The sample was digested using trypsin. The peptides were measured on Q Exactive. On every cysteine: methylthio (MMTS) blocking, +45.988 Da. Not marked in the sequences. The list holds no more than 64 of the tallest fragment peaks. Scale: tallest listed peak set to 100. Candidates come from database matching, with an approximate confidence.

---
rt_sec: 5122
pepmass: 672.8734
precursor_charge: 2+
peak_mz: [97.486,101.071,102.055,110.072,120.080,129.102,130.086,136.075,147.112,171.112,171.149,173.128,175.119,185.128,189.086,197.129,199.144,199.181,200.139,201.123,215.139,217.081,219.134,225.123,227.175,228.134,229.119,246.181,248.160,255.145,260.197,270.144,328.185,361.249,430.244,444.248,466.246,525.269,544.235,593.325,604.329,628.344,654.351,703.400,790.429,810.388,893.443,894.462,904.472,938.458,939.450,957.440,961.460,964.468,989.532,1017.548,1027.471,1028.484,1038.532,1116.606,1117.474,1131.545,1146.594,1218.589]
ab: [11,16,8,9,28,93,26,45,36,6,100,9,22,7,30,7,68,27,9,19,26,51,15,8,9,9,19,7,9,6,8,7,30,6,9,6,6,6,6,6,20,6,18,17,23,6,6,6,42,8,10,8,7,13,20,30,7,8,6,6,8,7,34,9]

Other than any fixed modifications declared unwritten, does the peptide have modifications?
No, nothing to report.

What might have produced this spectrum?
VVELNSVNEITK - 0.99

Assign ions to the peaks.
  147.112 y1
  248.160 y2
  604.329 y5
  703.400 y6
  790.429 y7
  904.472 y8
  1017.548 y9
  1146.594 y10
  199.144 b2
  328.185 b3
  129.102 y1-H2O
  130.086 y1-NH3
  171.149 a2
  102.055 immonium E

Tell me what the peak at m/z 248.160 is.
m/z 248.160 is identified as y2, representing the last 2 residues (TK), charge 1+.

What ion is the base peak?
What appears at m/z 171.149 is a2, namely the first 2 residues (VV), charge 1+, minus CO.

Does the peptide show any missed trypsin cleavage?
No, none.